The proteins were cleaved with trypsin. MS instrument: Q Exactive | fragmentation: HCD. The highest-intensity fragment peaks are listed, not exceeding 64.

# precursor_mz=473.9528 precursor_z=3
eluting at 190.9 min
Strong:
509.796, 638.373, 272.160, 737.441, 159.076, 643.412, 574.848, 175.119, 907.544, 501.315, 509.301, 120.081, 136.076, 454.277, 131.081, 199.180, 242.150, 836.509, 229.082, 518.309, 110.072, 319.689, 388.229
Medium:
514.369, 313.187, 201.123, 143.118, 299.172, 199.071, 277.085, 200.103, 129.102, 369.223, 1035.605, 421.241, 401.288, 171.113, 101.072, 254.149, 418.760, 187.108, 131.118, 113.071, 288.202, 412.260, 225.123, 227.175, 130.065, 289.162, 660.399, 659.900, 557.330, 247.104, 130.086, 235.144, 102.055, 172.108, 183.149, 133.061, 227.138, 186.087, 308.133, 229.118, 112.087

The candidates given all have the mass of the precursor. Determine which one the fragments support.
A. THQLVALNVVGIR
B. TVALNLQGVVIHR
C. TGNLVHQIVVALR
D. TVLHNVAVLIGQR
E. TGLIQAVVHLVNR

E, that is, TGLIQAVVHLVNR.

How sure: 99%
Annotation:
- imm. Q, 101.072
- imm. H, 110.072
- imm. R-NH3, 112.087
- a2, 131.081
- internal-GL-CO, 143.118
- b2, 159.076
- internal-GL, 171.113
- internal-QA-CO, 172.108
- y1, 175.119
- internal-LI-CO, 199.180
- internal-QA, 200.103
- internal-LI, 227.175
- internal-IQ, 242.150
- b3-H2O, 254.149
- b3, 272.160
- y2, 289.162
- internal-QAV, 299.172
- internal-IQA, 313.187
- y5(2+), 319.689
- y6(2+), 369.223
- y3, 388.229
- internal-GLIQ, 412.260
- y7(2+), 418.760
- y8(2+), 454.277
- y4, 501.315
- y9-NH3(2+), 509.796
- y9(2+), 518.309
- y10(2+), 574.848
- y5, 638.373
- y12(2+), 659.900
- y12(2+) isotope, 660.399
- y6, 737.441
- y7, 836.509
- y8, 907.544
- y9, 1035.605